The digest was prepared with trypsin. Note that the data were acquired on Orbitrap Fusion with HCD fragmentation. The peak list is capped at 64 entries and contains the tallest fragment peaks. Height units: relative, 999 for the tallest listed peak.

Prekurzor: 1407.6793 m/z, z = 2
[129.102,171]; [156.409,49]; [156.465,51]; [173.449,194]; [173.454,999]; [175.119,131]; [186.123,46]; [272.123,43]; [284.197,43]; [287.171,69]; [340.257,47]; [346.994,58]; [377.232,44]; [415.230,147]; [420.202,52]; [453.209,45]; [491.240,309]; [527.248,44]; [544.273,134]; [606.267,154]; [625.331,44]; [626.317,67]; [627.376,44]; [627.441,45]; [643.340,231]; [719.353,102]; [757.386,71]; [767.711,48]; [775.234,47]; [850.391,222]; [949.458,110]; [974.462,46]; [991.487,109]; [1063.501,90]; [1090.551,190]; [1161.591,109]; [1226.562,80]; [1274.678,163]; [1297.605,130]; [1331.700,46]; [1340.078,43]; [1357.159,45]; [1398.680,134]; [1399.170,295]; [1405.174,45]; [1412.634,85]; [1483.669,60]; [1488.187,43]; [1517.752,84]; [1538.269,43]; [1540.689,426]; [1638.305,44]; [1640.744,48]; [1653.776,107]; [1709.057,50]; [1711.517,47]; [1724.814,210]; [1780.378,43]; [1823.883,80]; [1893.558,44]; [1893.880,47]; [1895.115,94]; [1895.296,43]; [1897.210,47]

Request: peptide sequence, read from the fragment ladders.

With a charge of 2+, the precursor at m/z 1407.6793 amounts to 2813.344 Da as a neutral molecule.

y ions read from the C-terminal end; the starting point is water plus a proton (19.018):
y1 175.119: +156.101 = R
y3 420.202: +245.083 = a mass that would fit M + N
y4 491.240: +71.038 = A
y5 606.267: +115.027 = D
y6 719.353: +113.086 = L/I
y7 850.391: +131.038 = M
y8 949.458: +99.067 = V
y9 1063.501: +114.043 = N
y10 1226.562: +163.061 = Y
y11 1297.605: +71.043 = A
y12 1412.634: +115.029 = D
y13 1483.669: +71.035 = A
y14 1540.689: +57.020 = G
y15 1653.776: +113.087 = L/I
y16 1724.814: +71.038 = A
y17 1823.883: +99.069 = V
From the last y ion to the whole peptide (MH+): 990.47 = unidentified residues

b series, read from the N-terminus, beginning at a proton (1.007):
b(n) 287.171: +286.164 = unidentified residues
b(n) 415.230: +128.059 = Q
b(n) 544.273: +129.043 = E
b(n) 643.340: +99.067 = V
b(n) 757.386: +114.046 = N
b(n) 991.487: +234.101 = a mass that would fit A + Y, or F + S, or H + P
b(n) 1090.551: +99.064 = V
b(n) 1161.591: +71.040 = A
b(n) 1274.678: +113.087 = L/I
b(n) 1331.700: +57.022 = G
b(n) 1517.752: +186.052 = a mass that would fit A + D, or E + G

So far the sequence reads <286.164>QEVN<234.101>VALGADAYNVMLDA<245.083>R, with masses in place of the unread parts. Any L could be I.

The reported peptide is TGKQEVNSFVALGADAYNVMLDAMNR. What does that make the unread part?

286.164 = TGK (calculated 286.164)
234.101 = SF (calculated 234.100)
245.083 = MN (calculated 245.083)
Whole peptide: calculated 2813.348 Da, measured 2813.344.

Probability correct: 99%
Peaks accounted for: 1540.689 y14, 491.240 y4, 1399.170 prec-NH3^2, 643.340 b6, 850.391 y7, 1724.814 y16, 1090.551 b10, 1274.678 b12, 606.267 y5, 415.230 b4, 1398.680 prec-H2O^2, 544.273 b5, 175.119 y1, 1297.605 y11, 949.458 y8, 991.487 b9, 1161.591 b11, 1653.776 y15, 719.353 y6, 1063.501 y9, 1412.634 y12, 1517.752 b15, 1226.562 y10, 1823.883 y17, 757.386 b7, 287.171 b3, 626.317 b6-NH3, 1483.669 y13, 420.202 y3, 974.462 b9-NH3, 1331.700 b13, 186.123 int. GK, 1357.159 y25^2, 625.331 b6-H2O, 527.248 b5-NH3, 284.197 int. VAL